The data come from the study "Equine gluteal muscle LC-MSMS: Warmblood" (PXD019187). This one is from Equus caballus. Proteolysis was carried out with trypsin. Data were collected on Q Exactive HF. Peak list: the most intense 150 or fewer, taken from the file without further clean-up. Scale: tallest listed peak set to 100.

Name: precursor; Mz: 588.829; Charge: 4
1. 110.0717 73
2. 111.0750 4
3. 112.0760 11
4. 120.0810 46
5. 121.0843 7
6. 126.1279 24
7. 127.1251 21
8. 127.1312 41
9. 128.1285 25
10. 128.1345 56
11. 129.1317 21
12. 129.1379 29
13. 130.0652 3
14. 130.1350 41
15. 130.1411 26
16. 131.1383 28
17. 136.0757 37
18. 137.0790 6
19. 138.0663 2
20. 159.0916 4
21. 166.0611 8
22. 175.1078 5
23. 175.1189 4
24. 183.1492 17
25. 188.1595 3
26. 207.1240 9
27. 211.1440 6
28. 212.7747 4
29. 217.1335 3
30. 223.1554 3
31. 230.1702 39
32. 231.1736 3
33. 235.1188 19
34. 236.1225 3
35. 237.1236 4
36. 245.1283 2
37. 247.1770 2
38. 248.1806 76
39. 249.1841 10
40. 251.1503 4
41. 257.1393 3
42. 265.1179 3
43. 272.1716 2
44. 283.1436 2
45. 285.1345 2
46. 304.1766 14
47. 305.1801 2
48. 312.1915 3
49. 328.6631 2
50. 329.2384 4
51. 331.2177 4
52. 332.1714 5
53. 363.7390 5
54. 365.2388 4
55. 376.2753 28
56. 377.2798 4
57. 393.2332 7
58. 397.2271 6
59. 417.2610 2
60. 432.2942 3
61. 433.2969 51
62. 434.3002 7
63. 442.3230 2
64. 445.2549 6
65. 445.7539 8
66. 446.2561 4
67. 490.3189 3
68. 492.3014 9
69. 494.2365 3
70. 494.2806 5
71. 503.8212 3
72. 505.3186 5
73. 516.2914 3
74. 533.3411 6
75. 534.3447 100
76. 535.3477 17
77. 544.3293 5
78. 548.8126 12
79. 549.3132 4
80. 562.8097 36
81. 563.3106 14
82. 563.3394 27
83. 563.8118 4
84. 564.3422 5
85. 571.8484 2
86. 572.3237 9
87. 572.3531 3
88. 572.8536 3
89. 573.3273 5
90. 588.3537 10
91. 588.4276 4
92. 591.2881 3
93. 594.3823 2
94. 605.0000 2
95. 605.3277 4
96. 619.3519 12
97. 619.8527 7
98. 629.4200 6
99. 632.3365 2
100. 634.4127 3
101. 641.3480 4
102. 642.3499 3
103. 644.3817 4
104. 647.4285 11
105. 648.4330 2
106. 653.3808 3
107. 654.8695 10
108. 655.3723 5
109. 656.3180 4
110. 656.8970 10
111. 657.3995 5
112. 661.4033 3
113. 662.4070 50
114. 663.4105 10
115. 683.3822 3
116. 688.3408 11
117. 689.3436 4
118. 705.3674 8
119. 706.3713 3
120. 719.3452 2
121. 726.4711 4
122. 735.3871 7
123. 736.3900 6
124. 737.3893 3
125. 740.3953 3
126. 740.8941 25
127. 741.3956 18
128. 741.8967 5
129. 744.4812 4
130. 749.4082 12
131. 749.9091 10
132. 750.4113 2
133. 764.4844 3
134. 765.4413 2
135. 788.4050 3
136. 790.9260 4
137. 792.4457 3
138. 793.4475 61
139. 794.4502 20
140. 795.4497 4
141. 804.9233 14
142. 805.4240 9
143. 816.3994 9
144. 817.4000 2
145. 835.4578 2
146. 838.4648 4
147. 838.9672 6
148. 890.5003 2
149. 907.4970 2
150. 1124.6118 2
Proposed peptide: [+229.1629]-YVAVMPPHIAGDQPLTGK[+229.1629]
Match confidence: 99%
Could also be: n/a
Mods: a TMT 6/10/11-plex tag on the N-terminus and a TMT 6/10/11-plex tag on K18
Chemical formula: C102[13C]8H176N24[15N]2O28S
Theoretical neutral mass: 2351.3077 Da
Share of listed intensity explained: 70%
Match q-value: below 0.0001
Protein match: Biliverdin reductase B (BLVRB, F7D2D9)
Location: 162-179
Taxon: Equus caballus
Stretches of unproven order: P7-H8
Fragment matches:
m/z 376.2753: y1
m/z 433.2969: y2
m/z 534.3447: y3
m/z 647.4285: y4
m/z 744.4812: y5
m/z 393.2332: b1
m/z 492.3014: b2
m/z 563.3394: b3
m/z 662.4070: b4
m/z 793.4475: b5
m/z 890.5003: b6
m/z 1124.6118: b8
m/z 562.8097: b8^2
m/z 619.3519: b9^2
m/z 654.8695: b10^2
m/z 683.3822: b11^2
m/z 740.8941: b12^2
m/z 804.9233: b13^2
m/z 629.4200: y4-H2O
m/z 726.4711: y5-H2O
m/z 363.7390: y5-H2O^2
m/z 365.2388: a1
m/z 634.4127: a4
m/z 183.1492: int(PL-CO)
m/z 207.1240: int(PH-CO)
m/z 211.1440: int(PL)
m/z 223.1554: int(HI-CO)
m/z 235.1188: int(PH)
m/z 251.1503: int(HI)
m/z 312.1915: int(PLT)
m/z 332.1714: int(PPH)
m/z 445.2549: int(PPHI)
m/z 516.2914: int(PPHIA)
m/z 591.2881: int(PHIAGD)
m/z 110.0717: imm H
m/z 136.0757: imm Y
m/z 230.1702: cleaved tag
m/z 126.1279: tag reporter
m/z 127.1251: tag reporter
m/z 127.1312: tag reporter
m/z 128.1285: tag reporter
m/z 128.1345: tag reporter
m/z 129.1317: tag reporter
m/z 129.1379: tag reporter
m/z 130.1350: tag reporter
m/z 130.1411: tag reporter
m/z 131.1383: tag reporter
m/z 111.0750: imm H+i
m/z 137.0790: imm Y+i
m/z 231.1736: cleaved tag+i
m/z 236.1225: int(PH)+i
m/z 377.2798: y1+i
m/z 434.3002: y2+i
m/z 446.2561: int(PPHI)+i
m/z 535.3477: y3+i
m/z 563.3106: b8^2+i
m/z 563.8118: b8^2+2i
m/z 564.3422: b3+i
m/z 619.8527: b9^2+i
m/z 648.4330: y4+i
m/z 655.3723: b10^2+i
m/z 663.4105: b4+i
m/z 741.3956: b12^2+i
m/z 741.8967: b12^2+2i
m/z 794.4502: b5+i
m/z 795.4497: b5+2i
m/z 805.4240: b13^2+i